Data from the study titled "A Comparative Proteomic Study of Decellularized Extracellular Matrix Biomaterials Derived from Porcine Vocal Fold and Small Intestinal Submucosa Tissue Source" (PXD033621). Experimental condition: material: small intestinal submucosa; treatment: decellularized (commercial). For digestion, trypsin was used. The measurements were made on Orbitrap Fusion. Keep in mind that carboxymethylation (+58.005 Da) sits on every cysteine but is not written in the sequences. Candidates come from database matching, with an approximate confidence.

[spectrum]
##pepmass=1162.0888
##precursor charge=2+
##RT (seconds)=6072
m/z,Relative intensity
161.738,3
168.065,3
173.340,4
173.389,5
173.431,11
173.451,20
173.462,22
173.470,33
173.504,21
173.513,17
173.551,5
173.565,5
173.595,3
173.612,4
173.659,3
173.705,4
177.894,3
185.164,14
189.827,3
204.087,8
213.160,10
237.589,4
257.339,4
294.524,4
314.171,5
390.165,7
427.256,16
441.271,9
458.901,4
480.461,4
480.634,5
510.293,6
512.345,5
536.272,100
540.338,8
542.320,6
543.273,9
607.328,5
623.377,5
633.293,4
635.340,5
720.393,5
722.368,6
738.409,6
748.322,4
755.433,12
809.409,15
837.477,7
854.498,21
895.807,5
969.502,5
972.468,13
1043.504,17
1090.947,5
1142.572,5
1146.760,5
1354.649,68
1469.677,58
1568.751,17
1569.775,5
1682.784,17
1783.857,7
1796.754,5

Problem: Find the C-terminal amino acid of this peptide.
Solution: K (lysine).

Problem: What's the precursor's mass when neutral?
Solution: Taking the proton mass 1.00728 off the m/z and then multiplying by 2 gives 2322.163 Da.

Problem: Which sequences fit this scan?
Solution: LVVDLTNVDPDVAYSSVPYEK (high, 99%)

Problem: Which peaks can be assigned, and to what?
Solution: {"y4": 536.272, "y12": 1354.649, "y13": 1469.677, "b8": 854.498, "y9": 1043.504, "y15": 1682.784, "y14": 1568.751, "b4": 427.256, "y7": 809.409, "a2": 185.164, "y8": 972.468, "b7": 755.433, "b2": 213.160, "b5": 540.338, "b8-NH3": 837.477, "int. PYE": 390.165, "b7-NH3": 738.409, "y6": 722.368, "y10": 1142.572, "b6-H2O": 623.377, "int. VVD": 314.171, "y5": 635.340, "a5": 512.345}

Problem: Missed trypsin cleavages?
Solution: Zero missed sites.